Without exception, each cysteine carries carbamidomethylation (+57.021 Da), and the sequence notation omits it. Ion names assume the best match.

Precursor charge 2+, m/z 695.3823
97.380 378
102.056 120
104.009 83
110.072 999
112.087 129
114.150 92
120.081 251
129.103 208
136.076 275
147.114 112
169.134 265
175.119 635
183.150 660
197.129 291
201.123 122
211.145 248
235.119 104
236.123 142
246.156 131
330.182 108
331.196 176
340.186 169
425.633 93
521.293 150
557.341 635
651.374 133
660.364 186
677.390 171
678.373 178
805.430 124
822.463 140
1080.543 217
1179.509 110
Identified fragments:
- y1 +R, 175.119
- y2 +A, 246.156
- y5 +PIT, 557.341
- y7 +QH, 822.463
- y9 +EE, 1080.543
- b2 +VP, 197.129
- y7-NH3, 805.430
- a2, 169.134
- internal-PI-CO, 183.150
- internal-PI, 211.145
- internal-HP, 235.119
- internal-PIE, 340.186
- immonium E, 102.056
- immonium H, 110.072
- immonium R-NH3, 112.087
Potential peptides:
* VPIEEQHPITAR | high, 99%
Elemental formula: C61H100N18O19
Theoretical neutral mass: 1388.7412 Da
Error: +6.4 ppm
Explained intensity: 62%
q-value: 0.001
Species: Chlamydomonas reinhardtii
Specificity: one end was not made by the enzyme
Order not fixed by the main ion series: V1-P2, Q6-H7, P8-T10

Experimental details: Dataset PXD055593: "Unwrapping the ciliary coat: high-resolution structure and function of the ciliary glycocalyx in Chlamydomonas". Source species: Chlamydomonas reinhardtii. The sample: strain: M32; genotype: wild type; material: isolated cilia. The proteins underwent trypsin digestion. The spectra come from Q Exactive HF, and fragmentation was by HCD.